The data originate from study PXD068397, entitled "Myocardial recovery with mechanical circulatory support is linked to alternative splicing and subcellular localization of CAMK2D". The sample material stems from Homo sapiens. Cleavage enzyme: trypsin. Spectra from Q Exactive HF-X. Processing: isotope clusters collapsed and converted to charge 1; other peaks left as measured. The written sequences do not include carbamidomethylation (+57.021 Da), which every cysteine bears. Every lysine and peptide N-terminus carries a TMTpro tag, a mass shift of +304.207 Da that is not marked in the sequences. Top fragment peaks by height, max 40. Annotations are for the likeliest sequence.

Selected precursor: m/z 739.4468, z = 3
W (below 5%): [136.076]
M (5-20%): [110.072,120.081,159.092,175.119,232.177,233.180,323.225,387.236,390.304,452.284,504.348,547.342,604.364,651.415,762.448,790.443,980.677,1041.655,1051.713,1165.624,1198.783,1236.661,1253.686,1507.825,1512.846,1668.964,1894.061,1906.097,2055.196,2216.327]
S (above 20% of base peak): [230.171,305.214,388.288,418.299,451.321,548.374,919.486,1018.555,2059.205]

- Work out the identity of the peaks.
  451.321 -> y1 +K, 548.374 -> y2 +P, 980.677 -> y3 +K, 1051.713 -> y4 +A, 1198.783 -> y5 +F, 418.299 -> b1 +L, 547.342 -> b2 +E, 604.364 -> b3 +G, 790.443 -> b4 +W, 919.486 -> b5 +E, 1018.555 -> b6 +V, 1165.624 -> b7 +F, 1236.661 -> b8 +A, 1668.964 -> b9 +K, 390.304 -> a1, 762.448 -> a4, 2216.327 -> precursor, 504.348 -> internal AK, 651.415 -> internal FAK, 120.081 -> Imm-F, 159.092 -> Imm-W, 305.214 -> whole tag

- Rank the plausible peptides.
  LEGWEVFAKPK [99%]

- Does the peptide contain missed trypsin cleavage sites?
  Zero.

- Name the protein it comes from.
  NADH dehydrogenase [ubiquinone] 1 alpha subcomplex subunit 11 (NDUFA11, Q86Y39), residues 130 to 140.

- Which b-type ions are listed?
  b1, b2, b3, b4, b5, b6, b7, b8 and b9.